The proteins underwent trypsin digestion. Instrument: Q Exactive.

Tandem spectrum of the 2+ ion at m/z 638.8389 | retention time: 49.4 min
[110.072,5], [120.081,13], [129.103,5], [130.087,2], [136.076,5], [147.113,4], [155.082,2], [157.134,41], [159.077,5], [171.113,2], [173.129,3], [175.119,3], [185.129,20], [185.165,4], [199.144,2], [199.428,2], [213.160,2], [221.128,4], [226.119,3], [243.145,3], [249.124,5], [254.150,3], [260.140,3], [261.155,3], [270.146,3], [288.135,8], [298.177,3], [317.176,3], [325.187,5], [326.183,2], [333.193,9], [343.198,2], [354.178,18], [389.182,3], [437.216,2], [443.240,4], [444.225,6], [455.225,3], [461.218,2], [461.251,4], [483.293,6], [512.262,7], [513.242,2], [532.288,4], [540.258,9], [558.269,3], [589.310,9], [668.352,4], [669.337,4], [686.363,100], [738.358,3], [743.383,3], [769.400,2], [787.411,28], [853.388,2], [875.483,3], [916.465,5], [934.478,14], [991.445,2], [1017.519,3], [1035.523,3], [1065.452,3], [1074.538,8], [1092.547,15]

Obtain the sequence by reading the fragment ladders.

Since the precursor at m/z 638.8389 has charge 2+, its neutral mass is 1275.663 Da.

y ladder as read from the C-terminus, with water plus a proton (19.018) as the base:
y1 147.113: +128.095 = K
y2 333.193: +186.080 = W
y3 461.251: +128.058 = Q
y4 532.288: +71.037 = A
y5 589.310: +57.022 = G
y6 686.363: +97.053 = P
y7 787.411: +101.048 = T
y8 934.478: +147.067 = F
y9 1035.523: +101.045 = T
y10 1092.547: +57.024 = G
Between the last y ion and the whole peptide (MH+): 184.12 = a gap that may be A + L/I (this step gives no order)

For the b series, read from the N-terminus and start from a proton (1.007):
b2 185.129: +184.122 = a gap that may be A + L/I (this step gives no order)
b4 343.198: +158.069 = a gap that may be A + S, or G + T (this step gives no order)

Sequence with mass gaps: [184.122]GTFTPGAQWK.

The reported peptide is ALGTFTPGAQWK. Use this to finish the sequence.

184.122: AL, 184.121 by calculation
Calculated mass 1275.661 Da; observed 1275.663 Da.

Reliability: confident, 99%
Matched peaks: 686.363 = y6+ | 157.134 = a2+ | 787.411 = y7+ | 185.129 = b2+ | 354.178 = int. PGAQ | 1092.547 = y10+ | 934.478 = y8+ | 120.081 = imm(F) | 589.310 = y5+ | 333.193 = y2+ | 540.258 = int. PGAQW | 1074.538 = y10-H2O+ | 444.225 = y3-NH3+ | 325.187 = b4-H2O+ | 916.465 = y8-H2O+ | 159.077 = int. GT | 249.124 = int. TF | 129.103 = y1-H2O+ | 443.240 = y3-H2O+ | 669.337 = y6-NH3+ | 461.251 = y3+ | 221.128 = int. TF-CO | 532.288 = y4+ | 147.113 = y1+ | 226.119 = int. PGA | 1035.523 = y9+ | 1017.519 = y9-H2O+ | 343.198 = b4+ | 155.082 = int. PG | 130.087 = y1-NH3+ | 171.113 = int. LG | 769.400 = y7-H2O+